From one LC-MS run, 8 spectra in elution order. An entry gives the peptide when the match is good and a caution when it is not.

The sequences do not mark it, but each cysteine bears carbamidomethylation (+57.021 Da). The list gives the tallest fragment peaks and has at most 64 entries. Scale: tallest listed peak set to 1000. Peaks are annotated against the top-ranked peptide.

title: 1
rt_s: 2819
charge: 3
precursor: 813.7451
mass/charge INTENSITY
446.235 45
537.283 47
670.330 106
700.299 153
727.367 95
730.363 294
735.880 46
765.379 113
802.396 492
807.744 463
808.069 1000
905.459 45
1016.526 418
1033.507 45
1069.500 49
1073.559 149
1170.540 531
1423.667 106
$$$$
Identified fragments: {"808.069": "p-NH3(3+)", "1170.540": "y11", "807.744": "p-H2O(3+)", "1016.526": "b9", "730.363": "b6", "1073.559": "b10", "1423.667": "y14", "670.330": "y6", "1069.500": "y10", "537.283": "b10(2+)", "446.235": "y4"}
Candidate: SRVCQVTGKGPVTGN[+0.9840]NISHANNK [50%]; alternatively SRVCQVTGKGPVTGNN[+0.9840]ISHANNK [30%]
Same sequence; the site is what is uncertain.

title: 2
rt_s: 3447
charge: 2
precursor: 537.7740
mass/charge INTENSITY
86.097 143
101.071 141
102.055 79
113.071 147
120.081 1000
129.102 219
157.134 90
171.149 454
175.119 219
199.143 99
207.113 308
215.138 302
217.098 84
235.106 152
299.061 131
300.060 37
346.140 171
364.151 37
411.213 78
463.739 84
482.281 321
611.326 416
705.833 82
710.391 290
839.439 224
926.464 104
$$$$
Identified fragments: {"120.081": "imm. F", "611.326": "y5", "482.281": "y4", "207.113": "a2", "710.391": "y6", "839.439": "y7", "175.119": "y1", "346.140": "b3-H2O", "235.106": "b2", "86.097": "imm. L/I", "926.464": "y8", "217.098": "b2-H2O", "463.739": "y8(2+)", "102.055": "imm. E", "411.213": "y7-H2O(2+)", "364.151": "b3"}
Candidate: FSEVEGHIR via the M+1 peak [99%]
PTMs: none; Share of listed intensity explained: 69%; Bonds covered: 6 of 8

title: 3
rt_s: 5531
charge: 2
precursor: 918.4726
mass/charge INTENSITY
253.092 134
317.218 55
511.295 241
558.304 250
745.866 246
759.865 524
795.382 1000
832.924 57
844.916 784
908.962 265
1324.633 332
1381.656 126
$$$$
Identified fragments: {"795.382": "b14(2+)", "844.916": "b15(2+)", "759.865": "b13(2+)", "1324.633": "b11", "908.962": "p-H2O(2+)", "511.295": "y5", "1381.656": "b12", "832.924": "y14(2+)", "317.218": "y3"}
Candidate: GLPFRDCHEIVGHAVK via the M+1 peak [90%]
PTMs: only the fixed ones; Share of listed intensity explained: 84%; Bonds covered: 6 of 15

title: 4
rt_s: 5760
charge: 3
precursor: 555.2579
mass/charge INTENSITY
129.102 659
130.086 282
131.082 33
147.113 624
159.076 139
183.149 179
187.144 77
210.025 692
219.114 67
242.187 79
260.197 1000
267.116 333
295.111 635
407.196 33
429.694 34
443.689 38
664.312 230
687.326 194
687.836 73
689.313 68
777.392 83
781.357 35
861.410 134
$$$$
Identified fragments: {"129.102": "y1-H2O", "147.113": "y1", "130.086": "y1-NH3", "664.312": "y5", "687.326": "y11(2+)", "159.076": "b2", "777.392": "y6", "443.689": "b8(2+)", "781.357": "y13(2+)", "407.196": "y3", "131.082": "a2"}
Candidate: TGMSKEDHLAWMEK via the M+1 peak [99%]
PTMs: none; Share of listed intensity explained: 41%; Bonds covered: 7 of 13

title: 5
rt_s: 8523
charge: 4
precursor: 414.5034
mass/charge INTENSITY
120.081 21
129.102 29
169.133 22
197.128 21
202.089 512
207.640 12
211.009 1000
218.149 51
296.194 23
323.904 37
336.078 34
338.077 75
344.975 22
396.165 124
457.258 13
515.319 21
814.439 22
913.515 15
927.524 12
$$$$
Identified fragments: {"218.149": "y2", "129.102": "y1-H2O", "515.319": "y5", "913.515": "b8", "457.258": "b8(2+)", "207.640": "y4(2+)"}
Candidate: KRSEELVALLTPVAK via the M+1 peak [90%]
PTMs: none; Share of listed intensity explained: 7%; Bonds covered: 4 of 14

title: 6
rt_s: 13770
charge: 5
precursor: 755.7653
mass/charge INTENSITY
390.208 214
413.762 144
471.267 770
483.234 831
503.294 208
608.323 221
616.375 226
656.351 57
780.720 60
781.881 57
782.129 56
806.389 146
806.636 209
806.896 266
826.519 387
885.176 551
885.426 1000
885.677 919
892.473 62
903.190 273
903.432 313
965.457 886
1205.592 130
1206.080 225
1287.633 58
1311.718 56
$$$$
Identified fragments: {"965.457": "y8", "483.234": "y8(2+)", "471.267": "y4", "806.896": "y14(2+) M+1", "608.323": "y5", "806.389": "y14(2+)"}
Candidate: YASDLVEFIREETADHFHLEVAAYPEMHPQAR via the M+3 peak [60%]

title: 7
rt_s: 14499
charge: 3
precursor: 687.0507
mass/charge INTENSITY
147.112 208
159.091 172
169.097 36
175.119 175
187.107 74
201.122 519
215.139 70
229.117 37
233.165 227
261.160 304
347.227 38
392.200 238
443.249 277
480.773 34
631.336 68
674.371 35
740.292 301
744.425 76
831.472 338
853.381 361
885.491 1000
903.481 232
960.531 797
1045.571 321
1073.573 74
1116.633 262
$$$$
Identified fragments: {"885.491": "b8", "1045.571": "a10", "443.249": "b8(2+)", "175.119": "y1", "1073.573": "b10", "169.097": "b2"}
Candidate: APNVIFRSTSVIAQQQAAR via the M+2 peak [35%]

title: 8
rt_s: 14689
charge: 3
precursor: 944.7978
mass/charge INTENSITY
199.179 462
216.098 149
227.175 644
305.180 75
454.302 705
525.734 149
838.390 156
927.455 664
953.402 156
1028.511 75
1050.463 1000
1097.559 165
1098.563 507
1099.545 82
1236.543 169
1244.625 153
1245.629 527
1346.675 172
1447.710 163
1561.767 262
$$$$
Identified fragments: {"1050.463": "y8", "1236.543": "y9", "953.402": "y7", "838.390": "y6", "525.734": "y8(2+)", "1028.511": "b10"}
Candidate: VSLSEGDLNLPTVTGIWPN[+0.9840]ANWYER [55%]

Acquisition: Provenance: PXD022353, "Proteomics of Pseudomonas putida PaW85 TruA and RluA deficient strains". This sample is of Pseudomonas putida KT2440 origin. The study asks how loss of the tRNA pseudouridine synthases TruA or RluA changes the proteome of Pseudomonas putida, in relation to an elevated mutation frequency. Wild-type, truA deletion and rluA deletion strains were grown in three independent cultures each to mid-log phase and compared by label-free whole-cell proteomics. Conditions of this sample: strain: PaW85 (KT2440 isogenic); material: whole cells; genotype: rluA deletion; medium: M9 glucose + casamino acids; time: mid-log phase. Protease used: trypsin. What were the spectra measured on? LTQ Orbitrap XL.